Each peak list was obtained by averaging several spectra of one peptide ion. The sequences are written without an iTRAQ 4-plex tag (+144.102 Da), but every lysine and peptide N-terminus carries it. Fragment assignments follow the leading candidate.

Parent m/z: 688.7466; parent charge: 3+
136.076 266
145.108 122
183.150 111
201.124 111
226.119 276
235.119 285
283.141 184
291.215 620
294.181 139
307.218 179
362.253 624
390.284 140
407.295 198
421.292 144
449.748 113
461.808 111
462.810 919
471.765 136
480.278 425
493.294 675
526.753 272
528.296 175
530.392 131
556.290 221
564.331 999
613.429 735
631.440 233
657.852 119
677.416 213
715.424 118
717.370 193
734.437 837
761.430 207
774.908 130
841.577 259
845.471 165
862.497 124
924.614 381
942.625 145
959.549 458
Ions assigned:
immonium Y: 136.076
tag ion: 145.108
int PQ: 226.119
int PQG: 283.141
y1: 291.215
b3-H2O^2: 307.218
y2: 362.253
b5^2: 421.292
b6-H2O^2: 462.810
y8-NH3^2: 471.765
y8^2: 480.278
y3: 493.294
b2: 530.392
y4: 564.331
b3-H2O: 613.429
b3: 631.440
y5: 677.416
y6: 734.437
b5: 841.577
y7-NH3: 845.471
y7: 862.497
b6-H2O: 924.614
b6: 942.625
y8: 959.549
Candidate sequences:
1. KLTPITYPQGLAMAK [0.99]
Chemical formula: C87[13C]9H162N21[15N]3O23S | Calculated mass: 2063.2178 Da | Intensity explained: 78% | Backbone bonds with an ion: 12 of 14 | Stretches of unproven order: K1-L2, P4-I5

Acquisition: The biological material was derived from Plasmodium falciparum. Peptide fragmentation: HCD.